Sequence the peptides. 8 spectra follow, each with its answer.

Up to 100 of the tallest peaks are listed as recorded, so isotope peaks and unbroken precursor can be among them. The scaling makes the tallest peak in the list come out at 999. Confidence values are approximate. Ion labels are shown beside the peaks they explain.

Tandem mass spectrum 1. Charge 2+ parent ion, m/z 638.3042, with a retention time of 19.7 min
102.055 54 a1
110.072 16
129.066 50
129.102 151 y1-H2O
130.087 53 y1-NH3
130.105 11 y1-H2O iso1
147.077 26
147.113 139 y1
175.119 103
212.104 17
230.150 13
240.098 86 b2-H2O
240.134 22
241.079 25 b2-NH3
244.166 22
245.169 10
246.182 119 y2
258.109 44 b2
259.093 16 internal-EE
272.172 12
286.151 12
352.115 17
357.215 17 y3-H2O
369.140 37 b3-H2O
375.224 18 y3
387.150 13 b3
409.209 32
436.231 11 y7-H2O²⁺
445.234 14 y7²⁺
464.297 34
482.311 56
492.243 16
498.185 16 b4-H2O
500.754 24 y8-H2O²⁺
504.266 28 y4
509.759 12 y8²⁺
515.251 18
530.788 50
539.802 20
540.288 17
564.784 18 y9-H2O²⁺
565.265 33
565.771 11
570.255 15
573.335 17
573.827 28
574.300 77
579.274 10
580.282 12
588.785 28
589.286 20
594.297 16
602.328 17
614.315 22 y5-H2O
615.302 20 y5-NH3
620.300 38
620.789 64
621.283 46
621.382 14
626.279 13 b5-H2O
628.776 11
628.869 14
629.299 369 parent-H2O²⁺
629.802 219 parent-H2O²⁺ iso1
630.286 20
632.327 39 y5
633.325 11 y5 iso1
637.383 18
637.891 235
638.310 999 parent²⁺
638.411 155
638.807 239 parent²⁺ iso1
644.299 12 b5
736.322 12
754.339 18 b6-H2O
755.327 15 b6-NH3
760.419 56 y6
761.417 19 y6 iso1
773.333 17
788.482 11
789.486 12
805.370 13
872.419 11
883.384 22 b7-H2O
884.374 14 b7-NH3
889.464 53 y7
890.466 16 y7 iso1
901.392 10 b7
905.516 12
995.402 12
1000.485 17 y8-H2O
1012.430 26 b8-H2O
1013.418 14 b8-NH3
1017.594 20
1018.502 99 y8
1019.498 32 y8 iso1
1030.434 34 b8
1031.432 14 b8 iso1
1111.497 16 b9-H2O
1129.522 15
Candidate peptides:
* EQEEKQEEVK (prob. 99%)
Matched intensity: 68%
Measured neutral mass: 1274.594 Da
Order not shown by the fragments: E1-Q2

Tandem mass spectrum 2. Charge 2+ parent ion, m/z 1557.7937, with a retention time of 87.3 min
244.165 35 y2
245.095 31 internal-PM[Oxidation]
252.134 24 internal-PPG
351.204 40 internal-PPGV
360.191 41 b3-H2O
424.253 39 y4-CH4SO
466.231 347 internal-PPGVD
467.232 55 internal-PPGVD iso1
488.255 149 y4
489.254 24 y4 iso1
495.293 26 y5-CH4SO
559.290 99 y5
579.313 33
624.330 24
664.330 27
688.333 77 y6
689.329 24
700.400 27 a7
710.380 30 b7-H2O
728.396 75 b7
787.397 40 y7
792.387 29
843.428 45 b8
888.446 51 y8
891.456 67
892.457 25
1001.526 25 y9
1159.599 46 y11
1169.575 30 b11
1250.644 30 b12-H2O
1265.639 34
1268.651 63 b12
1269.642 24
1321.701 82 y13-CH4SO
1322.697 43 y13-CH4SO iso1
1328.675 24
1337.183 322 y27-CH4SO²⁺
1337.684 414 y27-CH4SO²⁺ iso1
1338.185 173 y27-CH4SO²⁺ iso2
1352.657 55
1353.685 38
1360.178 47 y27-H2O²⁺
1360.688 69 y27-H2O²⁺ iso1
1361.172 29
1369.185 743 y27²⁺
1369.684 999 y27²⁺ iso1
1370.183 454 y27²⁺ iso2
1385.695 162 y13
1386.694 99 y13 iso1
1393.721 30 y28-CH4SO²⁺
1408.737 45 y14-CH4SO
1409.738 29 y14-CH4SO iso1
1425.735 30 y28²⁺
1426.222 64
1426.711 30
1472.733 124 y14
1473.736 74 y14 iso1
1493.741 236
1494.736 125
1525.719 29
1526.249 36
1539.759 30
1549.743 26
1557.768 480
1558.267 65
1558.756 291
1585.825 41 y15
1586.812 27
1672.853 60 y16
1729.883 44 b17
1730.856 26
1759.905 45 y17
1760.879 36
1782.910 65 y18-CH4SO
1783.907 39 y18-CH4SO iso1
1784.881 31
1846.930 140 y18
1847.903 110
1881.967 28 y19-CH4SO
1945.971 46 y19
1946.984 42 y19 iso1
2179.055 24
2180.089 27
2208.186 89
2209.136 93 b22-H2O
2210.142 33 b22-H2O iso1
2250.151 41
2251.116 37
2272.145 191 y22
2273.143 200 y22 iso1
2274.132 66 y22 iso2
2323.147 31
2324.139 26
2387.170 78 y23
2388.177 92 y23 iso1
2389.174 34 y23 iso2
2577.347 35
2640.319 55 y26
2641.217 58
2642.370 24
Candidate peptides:
* YTLPPGVDPTQVSSSLSPEGTLTVEAPM[Oxidation]PK (prob. 99%)
Matched intensity: 73%
Measured neutral mass: 3113.573 Da
Order not shown by the fragments: Y1-T2, P5-V7, P9-Q11, P18-E19, G20-T21, P27-M28, P29-K30

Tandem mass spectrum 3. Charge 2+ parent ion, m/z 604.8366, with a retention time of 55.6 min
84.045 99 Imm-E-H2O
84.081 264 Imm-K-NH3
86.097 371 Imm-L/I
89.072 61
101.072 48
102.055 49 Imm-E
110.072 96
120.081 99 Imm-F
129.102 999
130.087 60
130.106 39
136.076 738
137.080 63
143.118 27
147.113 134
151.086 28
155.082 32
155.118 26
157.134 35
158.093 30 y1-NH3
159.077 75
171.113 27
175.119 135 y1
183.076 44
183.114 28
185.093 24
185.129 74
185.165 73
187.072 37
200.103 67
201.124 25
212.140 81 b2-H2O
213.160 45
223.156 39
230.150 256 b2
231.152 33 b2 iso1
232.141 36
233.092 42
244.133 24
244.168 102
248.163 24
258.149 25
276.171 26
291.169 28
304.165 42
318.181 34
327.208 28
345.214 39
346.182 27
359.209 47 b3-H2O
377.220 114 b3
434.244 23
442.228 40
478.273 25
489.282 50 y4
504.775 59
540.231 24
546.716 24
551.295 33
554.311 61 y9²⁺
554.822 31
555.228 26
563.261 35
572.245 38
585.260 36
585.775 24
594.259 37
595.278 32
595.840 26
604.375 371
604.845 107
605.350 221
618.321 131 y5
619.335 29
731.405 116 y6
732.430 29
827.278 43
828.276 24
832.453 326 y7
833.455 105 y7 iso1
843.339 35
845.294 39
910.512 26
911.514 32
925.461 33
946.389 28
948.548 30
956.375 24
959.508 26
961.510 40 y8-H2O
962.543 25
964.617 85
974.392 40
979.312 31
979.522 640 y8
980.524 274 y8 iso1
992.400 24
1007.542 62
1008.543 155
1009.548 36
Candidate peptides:
* TKFTIENVTR (prob. 99%)
Matched intensity: 38%
Measured neutral mass: 1207.659 Da
Order not shown by the fragments: N7-T9

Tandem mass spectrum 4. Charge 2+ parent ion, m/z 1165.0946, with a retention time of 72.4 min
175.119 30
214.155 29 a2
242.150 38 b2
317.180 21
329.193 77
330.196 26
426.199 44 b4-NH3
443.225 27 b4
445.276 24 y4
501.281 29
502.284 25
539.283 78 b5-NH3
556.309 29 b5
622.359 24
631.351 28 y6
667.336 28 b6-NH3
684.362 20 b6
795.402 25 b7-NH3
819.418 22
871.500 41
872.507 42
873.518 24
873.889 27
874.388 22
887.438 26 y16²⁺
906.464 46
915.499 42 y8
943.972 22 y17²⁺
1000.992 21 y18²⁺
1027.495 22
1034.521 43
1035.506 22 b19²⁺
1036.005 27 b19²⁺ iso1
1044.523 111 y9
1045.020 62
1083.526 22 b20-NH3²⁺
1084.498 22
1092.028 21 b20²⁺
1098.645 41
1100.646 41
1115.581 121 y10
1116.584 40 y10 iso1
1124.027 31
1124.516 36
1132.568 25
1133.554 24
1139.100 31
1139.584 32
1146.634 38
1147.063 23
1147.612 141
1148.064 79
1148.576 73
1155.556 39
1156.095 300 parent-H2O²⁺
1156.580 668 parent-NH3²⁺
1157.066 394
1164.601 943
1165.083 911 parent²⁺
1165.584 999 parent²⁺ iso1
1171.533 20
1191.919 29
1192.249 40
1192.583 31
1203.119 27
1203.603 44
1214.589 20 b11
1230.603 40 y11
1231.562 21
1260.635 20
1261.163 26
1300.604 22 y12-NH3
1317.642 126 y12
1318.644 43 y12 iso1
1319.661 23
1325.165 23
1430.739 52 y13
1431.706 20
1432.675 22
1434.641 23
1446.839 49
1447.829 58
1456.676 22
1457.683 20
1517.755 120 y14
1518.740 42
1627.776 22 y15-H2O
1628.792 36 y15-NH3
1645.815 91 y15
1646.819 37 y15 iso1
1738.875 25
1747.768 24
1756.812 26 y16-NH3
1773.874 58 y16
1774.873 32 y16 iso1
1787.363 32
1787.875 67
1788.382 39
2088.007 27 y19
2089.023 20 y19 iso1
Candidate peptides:
* QISNLQQSISDAEQRGENALK (prob. 99%)
Matched intensity: 57%
Measured neutral mass: 2328.175 Da
Order not shown by the fragments: Q1-I2, Q14-R15, G16-E17, N18-A19

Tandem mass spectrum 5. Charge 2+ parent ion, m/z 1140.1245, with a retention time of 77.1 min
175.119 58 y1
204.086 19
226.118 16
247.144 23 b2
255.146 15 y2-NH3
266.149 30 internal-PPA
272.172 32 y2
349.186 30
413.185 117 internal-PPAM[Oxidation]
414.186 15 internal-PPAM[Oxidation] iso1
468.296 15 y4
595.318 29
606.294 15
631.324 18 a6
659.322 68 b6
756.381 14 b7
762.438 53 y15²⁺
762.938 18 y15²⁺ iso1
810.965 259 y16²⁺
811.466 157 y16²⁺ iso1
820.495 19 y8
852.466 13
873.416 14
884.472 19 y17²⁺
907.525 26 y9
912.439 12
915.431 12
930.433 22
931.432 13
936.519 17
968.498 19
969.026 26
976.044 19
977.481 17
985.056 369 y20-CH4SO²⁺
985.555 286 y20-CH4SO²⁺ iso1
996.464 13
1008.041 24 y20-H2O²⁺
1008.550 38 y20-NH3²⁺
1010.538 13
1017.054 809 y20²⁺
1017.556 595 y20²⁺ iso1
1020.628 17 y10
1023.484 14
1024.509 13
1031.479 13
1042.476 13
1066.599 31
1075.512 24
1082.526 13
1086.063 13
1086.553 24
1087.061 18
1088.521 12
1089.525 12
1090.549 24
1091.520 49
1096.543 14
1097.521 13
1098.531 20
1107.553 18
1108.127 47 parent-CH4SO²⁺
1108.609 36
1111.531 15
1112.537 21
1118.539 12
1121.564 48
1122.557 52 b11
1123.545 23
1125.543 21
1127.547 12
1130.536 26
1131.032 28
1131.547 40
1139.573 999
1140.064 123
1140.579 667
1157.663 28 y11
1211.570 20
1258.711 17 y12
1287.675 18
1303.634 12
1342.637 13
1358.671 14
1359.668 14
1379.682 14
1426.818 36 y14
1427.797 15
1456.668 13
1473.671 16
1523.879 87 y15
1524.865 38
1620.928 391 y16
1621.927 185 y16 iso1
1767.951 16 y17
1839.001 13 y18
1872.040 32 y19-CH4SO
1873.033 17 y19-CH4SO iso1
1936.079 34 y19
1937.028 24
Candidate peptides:
* VFPPAM[Oxidation]PPPATHLSPALAPVPR (prob. 99%)
Matched intensity: 58%
Measured neutral mass: 2278.234 Da
Order not shown by the fragments: V1-F2, P9-A10, P15-A18, P19-V20

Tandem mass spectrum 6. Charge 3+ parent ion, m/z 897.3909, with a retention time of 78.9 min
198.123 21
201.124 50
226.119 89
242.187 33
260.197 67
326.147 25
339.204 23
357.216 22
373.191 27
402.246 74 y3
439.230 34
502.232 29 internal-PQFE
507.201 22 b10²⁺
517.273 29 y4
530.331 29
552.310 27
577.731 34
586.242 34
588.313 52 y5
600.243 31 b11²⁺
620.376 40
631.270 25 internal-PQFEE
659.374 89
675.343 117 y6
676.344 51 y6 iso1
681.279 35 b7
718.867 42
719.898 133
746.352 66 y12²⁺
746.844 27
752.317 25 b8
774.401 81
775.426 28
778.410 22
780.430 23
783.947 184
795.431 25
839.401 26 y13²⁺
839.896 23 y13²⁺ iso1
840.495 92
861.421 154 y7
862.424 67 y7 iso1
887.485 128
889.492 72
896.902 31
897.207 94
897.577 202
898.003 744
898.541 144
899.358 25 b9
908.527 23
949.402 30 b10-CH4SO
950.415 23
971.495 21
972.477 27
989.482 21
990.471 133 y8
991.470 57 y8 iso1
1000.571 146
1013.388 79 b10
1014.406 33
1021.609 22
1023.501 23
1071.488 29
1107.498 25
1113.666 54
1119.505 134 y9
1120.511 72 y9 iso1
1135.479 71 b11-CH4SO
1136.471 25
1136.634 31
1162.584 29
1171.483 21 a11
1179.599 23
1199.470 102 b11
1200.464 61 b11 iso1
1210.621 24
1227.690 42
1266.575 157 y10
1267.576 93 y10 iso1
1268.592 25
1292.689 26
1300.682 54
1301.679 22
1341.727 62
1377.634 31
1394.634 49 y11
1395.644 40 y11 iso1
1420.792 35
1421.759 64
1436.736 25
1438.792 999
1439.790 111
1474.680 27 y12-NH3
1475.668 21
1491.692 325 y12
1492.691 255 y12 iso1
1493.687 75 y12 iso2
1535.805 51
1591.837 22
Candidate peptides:
* ANHGPGM[Oxidation]AM[Oxidation]NWPQFEEWSADLNR (prob. 99%)
Matched intensity: 35%
Measured neutral mass: 2689.151 Da
Order not shown by the fragments: A1-M7, L21-R23

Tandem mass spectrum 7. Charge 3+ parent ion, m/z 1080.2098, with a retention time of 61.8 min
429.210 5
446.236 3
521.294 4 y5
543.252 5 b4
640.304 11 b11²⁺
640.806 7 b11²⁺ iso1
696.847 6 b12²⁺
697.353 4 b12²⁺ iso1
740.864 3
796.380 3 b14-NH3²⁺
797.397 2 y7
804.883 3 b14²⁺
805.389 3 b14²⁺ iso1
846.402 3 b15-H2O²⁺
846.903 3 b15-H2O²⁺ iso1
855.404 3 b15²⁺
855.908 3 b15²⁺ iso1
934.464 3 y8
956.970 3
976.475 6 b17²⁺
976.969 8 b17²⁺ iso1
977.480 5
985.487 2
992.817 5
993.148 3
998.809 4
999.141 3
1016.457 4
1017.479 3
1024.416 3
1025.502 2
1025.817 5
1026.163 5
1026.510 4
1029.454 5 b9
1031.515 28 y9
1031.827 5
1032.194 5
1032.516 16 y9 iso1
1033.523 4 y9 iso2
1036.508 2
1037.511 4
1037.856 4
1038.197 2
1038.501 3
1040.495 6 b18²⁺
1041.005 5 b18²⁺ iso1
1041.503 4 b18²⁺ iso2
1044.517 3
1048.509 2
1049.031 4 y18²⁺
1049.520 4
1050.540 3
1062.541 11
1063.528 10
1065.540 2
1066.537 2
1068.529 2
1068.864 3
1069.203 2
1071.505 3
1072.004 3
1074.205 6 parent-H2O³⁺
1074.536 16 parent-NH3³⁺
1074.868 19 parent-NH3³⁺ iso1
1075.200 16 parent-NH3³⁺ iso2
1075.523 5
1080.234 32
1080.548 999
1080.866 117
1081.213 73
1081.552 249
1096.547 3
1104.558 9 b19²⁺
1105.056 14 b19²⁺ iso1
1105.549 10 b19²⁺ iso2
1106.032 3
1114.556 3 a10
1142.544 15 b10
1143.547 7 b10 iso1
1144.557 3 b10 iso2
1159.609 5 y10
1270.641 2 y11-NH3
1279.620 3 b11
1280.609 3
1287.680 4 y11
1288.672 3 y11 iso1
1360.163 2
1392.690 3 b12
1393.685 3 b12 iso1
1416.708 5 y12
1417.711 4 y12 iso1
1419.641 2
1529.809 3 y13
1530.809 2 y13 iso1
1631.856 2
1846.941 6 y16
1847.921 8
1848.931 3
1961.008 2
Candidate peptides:
* ERQEEQSAAIHISETLEQKPHFESSTVK (prob. 99%)
Matched intensity: 16%
Measured neutral mass: 3237.608 Da
Order not shown by the fragments: E1-E4, E5-A9, S13-E14, F22-E23, S24-K28

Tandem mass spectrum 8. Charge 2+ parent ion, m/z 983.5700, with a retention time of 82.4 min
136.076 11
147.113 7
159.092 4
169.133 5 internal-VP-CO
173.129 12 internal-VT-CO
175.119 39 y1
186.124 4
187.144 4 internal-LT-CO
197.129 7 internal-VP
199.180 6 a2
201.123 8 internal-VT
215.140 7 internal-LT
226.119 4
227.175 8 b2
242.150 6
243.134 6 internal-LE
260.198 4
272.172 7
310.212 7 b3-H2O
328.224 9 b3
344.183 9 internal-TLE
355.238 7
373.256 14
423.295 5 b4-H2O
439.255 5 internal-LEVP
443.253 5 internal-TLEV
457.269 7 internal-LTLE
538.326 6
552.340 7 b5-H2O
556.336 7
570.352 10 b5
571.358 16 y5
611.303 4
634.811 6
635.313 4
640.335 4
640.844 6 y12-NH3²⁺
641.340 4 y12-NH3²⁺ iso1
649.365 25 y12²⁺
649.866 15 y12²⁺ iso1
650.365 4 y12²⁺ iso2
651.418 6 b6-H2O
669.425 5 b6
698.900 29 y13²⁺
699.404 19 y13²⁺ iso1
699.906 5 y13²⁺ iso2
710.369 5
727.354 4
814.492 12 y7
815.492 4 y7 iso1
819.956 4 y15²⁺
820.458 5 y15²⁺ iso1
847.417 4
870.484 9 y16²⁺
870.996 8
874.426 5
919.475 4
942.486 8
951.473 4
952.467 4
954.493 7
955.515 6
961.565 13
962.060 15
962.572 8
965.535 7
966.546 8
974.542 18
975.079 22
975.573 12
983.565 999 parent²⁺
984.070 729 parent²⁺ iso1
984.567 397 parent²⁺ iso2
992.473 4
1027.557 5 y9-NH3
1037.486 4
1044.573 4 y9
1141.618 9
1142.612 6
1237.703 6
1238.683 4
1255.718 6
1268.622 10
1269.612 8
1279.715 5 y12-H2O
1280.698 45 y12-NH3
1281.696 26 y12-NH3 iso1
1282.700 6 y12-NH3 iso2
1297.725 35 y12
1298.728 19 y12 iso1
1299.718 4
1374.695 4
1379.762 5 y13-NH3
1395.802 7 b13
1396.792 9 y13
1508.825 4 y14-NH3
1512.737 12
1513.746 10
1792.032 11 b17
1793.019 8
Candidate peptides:
* LLTLEVPGVTESRPSVLR (prob. 99%)
Matched intensity: 88%
Measured neutral mass: 1965.125 Da
Order not shown by the fragments: L4-E5, P7-V9, T10-E11, S12-R13, P14-L17

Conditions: Taxonomy: Homo sapiens. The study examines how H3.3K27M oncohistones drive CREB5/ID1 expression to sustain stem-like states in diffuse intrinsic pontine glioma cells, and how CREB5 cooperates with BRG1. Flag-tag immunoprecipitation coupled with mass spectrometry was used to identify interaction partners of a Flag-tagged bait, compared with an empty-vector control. Experimental condition: material: anti-Flag immunoprecipitate from whole-cell lysate; extract: Flag affinity pull-down, SDS-PAGE gel bands. Enzyme: trypsin. Acquisition: HCD on Q Exactive HF.